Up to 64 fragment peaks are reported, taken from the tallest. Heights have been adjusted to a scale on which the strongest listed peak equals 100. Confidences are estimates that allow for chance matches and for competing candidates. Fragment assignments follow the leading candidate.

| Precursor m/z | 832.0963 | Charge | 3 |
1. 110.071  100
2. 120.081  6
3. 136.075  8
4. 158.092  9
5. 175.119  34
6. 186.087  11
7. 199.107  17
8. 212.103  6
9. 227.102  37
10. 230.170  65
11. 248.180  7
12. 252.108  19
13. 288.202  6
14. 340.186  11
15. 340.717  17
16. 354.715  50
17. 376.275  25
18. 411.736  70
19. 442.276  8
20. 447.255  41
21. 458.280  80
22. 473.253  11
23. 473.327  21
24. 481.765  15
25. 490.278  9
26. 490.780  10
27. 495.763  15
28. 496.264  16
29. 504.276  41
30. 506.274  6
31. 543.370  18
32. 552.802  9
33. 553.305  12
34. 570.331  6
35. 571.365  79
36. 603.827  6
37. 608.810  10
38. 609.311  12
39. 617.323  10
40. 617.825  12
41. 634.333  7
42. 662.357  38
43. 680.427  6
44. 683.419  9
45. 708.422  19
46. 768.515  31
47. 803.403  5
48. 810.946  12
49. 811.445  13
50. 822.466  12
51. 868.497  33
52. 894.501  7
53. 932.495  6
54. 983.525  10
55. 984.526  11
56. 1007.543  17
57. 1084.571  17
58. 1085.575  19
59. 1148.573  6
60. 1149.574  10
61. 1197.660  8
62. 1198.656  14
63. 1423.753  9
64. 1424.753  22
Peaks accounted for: 110.071 -> immonium H | 458.280 -> b1 | 571.365 -> b2 | 411.736 -> b4++ | 230.170 -> intact tag | 354.715 -> b3++ | 447.255 -> b5++ | 504.276 -> b6++ | 227.102 -> internal PE | 175.119 -> y1 | 868.497 -> y8-CH4SO | 1085.575 -> y10-CH4SO M+1 | 708.422 -> b3 | 252.108 -> internal HN | 543.370 -> a2 | 1084.571 -> y10-CH4SO | 1007.543 -> b6 | 199.107 -> internal PE-CO | 496.264 -> b6-NH3++ M+1 | 495.763 -> b6-NH3++ | 617.825 -> b8++ M+1 | 822.466 -> b4 | 553.305 -> b7++ M+1 | 609.311 -> b8-NH3++ M+1 | 340.186 -> internal PEL | 984.526 -> y9-CH4SO M+1 | 186.087 -> internal NA | 983.525 -> y9-CH4SO | 617.323 -> b8++ | 608.810 -> b8-NH3++ | 1423.753 -> y13-CH4SO | 552.802 -> b7++ | 158.092 -> y1-NH3 | 683.419 -> y6-CH4SO | 1197.660 -> y11-CH4SO | 442.276 -> y4-CH4SO | 634.333 -> y5 | 570.331 -> y5-CH4SO | 212.103 -> internal NP | 506.274 -> y4 | 288.202 -> y2 | 1148.573 -> y10 | 932.495 -> y8 | 680.427 -> a3
Likeliest peptide: [+229.1629]-K[+100.0160]IHNANPELTDGQIQAM[+15.9949]LR, 0.90
Calculated monoisotopic mass: 2493.2849 Da
Mass error: -7.1 ppm
Explained intensity: 78%
Source protein: Acetyl-CoA carboxylase 1 (Acaca, Q5SWU9)
Precursor neutral mass: 2493.267 Da

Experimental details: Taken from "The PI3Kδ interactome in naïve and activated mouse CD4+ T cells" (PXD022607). The sample was sourced from Mus musculus. Cleaved with trypsin. How were the spectra acquired? On Q Exactive Plus, using HCD.